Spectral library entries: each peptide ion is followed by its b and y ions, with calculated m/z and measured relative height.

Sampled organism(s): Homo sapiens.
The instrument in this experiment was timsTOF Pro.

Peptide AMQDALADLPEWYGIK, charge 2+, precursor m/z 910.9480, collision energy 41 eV
mz=317.218 int=79.3 y3, mz=331.143 int=74.1 b3, mz=446.170 int=99.1 b4, mz=480.282 int=92.2 y4, mz=517.208 int=54.3 b5
mz=630.292 int=79.3 b6, mz=666.361 int=81.1 y5, mz=701.329 int=61.2 b7, mz=816.356 int=61.2 b8, mz=892.456 int=100.0 y7
mz=929.440 int=50.0 b9, mz=1005.540 int=27.6 y8, mz=1120.567 int=62.9 y9, mz=1191.604 int=84.5 y10, mz=1304.688 int=72.4 y11
mz=1375.726 int=78.5 y12, mz=1504.678 int=65.5 b13

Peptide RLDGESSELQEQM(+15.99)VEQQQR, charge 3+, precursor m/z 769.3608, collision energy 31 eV
mz=303.178 int=41.5 y2, mz=329.661 int=52.8 b6++, mz=385.219 int=27.4 b3, mz=431.236 int=32.3 y3, mz=437.699 int=64.9 b8++
mz=442.241 int=41.5 b4, mz=467.724 int=48.4 y7++, mz=494.241 int=50.8 b9++, mz=531.753 int=59.3 y8++, mz=558.270 int=46.0 b10++
mz=559.295 int=35.5 y4, mz=571.283 int=41.9 b5, mz=596.275 int=35.9 y9++, mz=622.791 int=56.4 b11++, mz=658.315 int=14.9 b6
mz=686.821 int=3.6 b12++, mz=688.337 int=55.2 y5, mz=716.846 int=54.8 y11++, mz=745.348 int=37.9 b7, mz=760.338 int=46.4 b13++
mz=787.406 int=100.0 y6, mz=809.872 int=7.7 b14++, mz=874.390 int=39.1 b8, mz=874.394 int=69.3 b15++, mz=934.441 int=33.1 y7
mz=938.423 int=25.0 b16++, mz=987.474 int=54.8 b9, mz=1002.452 int=45.2 b17++, mz=1062.500 int=27.4 y8, mz=1066.482 int=31.4 b18++
mz=1115.533 int=21.8 b10, mz=1191.542 int=19.4 y9, mz=1244.575 int=15.3 b11, mz=1319.601 int=29.4 y10, mz=1372.634 int=28.2 b12

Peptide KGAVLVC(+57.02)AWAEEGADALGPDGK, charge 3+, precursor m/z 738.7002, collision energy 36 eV
mz=319.161 int=73.1 y3, mz=356.229 int=50.3 b4, mz=364.710 int=59.7 b7++, mz=416.214 int=100.0 y4, mz=473.235 int=60.8 y5
mz=568.382 int=63.7 b6, mz=586.320 int=43.8 y6, mz=657.357 int=29.2 y7, mz=657.829 int=41.5 b12++, mz=686.340 int=46.8 b13++
mz=728.412 int=54.4 b7, mz=772.384 int=44.4 y8, mz=799.449 int=77.2 b8, mz=843.421 int=32.2 y9, mz=900.442 int=60.8 y10
mz=985.529 int=11.7 b9, mz=1029.485 int=28.7 y11, mz=1056.566 int=25.1 b10, mz=1158.527 int=57.3 y12, mz=1185.609 int=12.9 b11
mz=1229.564 int=54.4 y13

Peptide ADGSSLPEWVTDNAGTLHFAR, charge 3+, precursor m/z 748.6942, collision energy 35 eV
mz=393.224 int=60.8 y3, mz=401.222 int=53.4 y7++, mz=418.157 int=36.9 b5, mz=530.283 int=75.0 y4, mz=531.241 int=31.8 b6
mz=643.367 int=39.8 y5, mz=651.333 int=68.2 y12++, mz=744.373 int=60.8 y13++, mz=744.415 int=31.2 y6, mz=757.336 int=44.3 b8
mz=801.437 int=80.1 y7, mz=857.421 int=100.0 y15++, mz=872.474 int=38.6 y8, mz=926.429 int=10.2 b18++, mz=943.416 int=54.0 b9
mz=957.479 int=83.0 y17++, mz=986.517 int=56.2 y9, mz=1029.506 int=23.9 y19++, mz=1087.019 int=47.2 y20++, mz=1101.544 int=21.0 y10
mz=1202.591 int=40.9 y11, mz=1616.782 int=22.7 y14

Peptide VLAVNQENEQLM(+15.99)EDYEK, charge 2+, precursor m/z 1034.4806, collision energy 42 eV
mz=284.197 int=83.5 b3, mz=383.265 int=90.1 b4, mz=439.219 int=91.2 y3, mz=497.308 int=100.0 b5, mz=554.246 int=97.8 y4
mz=683.288 int=35.2 y5, mz=754.409 int=59.3 b7, mz=830.324 int=51.7 y6, mz=868.452 int=63.7 b8, mz=943.408 int=47.2 y7
mz=1071.466 int=76.9 y8, mz=1125.553 int=62.6 b10, mz=1238.638 int=41.7 b11, mz=1314.552 int=48.3 y10, mz=1385.673 int=9.9 b12

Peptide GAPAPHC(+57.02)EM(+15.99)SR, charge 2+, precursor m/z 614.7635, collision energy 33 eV
mz=297.156 int=100.0 b4, mz=409.186 int=51.1 y3, mz=698.260 int=59.3 y5, mz=835.319 int=64.5 y6, mz=932.371 int=80.0 y7
mz=1003.408 int=8.9 y8, mz=1054.408 int=63.7 b10

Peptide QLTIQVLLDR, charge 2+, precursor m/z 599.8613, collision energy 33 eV
mz=242.150 int=8.6 b2, mz=343.198 int=74.1 b3, mz=403.230 int=54.0 y3, mz=516.314 int=51.8 y4, mz=615.382 int=42.5 y5
mz=743.441 int=100.0 y6, mz=856.525 int=56.8 y7, mz=957.573 int=61.1 y8, mz=1024.604 int=54.7 b9, mz=1070.657 int=46.8 y9

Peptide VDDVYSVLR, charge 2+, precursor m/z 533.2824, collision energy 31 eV
mz=330.130 int=56.7 b3, mz=387.271 int=34.8 y3, mz=474.303 int=72.5 y4, mz=637.367 int=100.0 y5, mz=736.435 int=44.9 y6
mz=851.462 int=62.9 y7, mz=966.489 int=32.0 y8

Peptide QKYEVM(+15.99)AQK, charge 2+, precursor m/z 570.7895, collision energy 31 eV
mz=493.244 int=85.1 y4, mz=592.312 int=100.0 y5, mz=648.335 int=94.4 b5, mz=721.355 int=60.7 y6, mz=866.408 int=100.0 b7
mz=884.418 int=81.3 y7